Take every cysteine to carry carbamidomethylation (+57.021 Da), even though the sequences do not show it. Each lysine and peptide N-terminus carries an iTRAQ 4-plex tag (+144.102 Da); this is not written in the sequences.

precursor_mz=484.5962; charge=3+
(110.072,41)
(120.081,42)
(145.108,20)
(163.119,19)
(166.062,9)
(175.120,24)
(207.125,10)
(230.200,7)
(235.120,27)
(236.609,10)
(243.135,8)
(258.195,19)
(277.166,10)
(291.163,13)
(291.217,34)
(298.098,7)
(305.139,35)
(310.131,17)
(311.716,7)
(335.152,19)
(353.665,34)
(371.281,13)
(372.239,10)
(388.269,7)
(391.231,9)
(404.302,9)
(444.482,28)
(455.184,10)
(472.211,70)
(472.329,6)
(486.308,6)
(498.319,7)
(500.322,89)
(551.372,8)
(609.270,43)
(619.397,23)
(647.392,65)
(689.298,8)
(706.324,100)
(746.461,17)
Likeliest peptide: LLEFVPHHCR (0.99)
Formula: C63[13C]3H102N19[15N]O15S
Calculated mass: 1450.7625 Da
Mass error: +2.9 ppm
Bond coverage: 9 of 9
Protein: Conserved oligomeric Golgi complex subunit 2 (COG2, Q14746)
Residues: 279-288
Organism: Homo sapiens
Peak assignments: 706.324 y5, 500.322 b3, 472.211 y3, 647.392 b4, 609.270 y4, 120.081 immonium F, 110.072 immonium H, 305.139 y4^2+, 353.665 y5^2+, 235.120 int(PH), 175.120 y1, 619.397 a4, 145.108 whole tag, 335.152 y2, 258.195 b1, 746.461 b5, 371.281 b2, 236.609 y3^2+, 455.184 y3-NH3, 207.125 int(PH-CO), 243.135 int(LE), 689.298 y5-NH3, 230.200 a1, 298.098 int(HC), 472.329 a3

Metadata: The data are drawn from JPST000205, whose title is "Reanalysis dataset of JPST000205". The sample derives from Homo sapiens. Sample conditions: strain: HCT116; material: cells; health: colorectal cancer; itraq mix: metastatic clone (116, 117) vs non-metastatic parent clone (114, 115). Peptides were generated by digestion with trypsin. Recorded on LTQ Orbitrap Velos.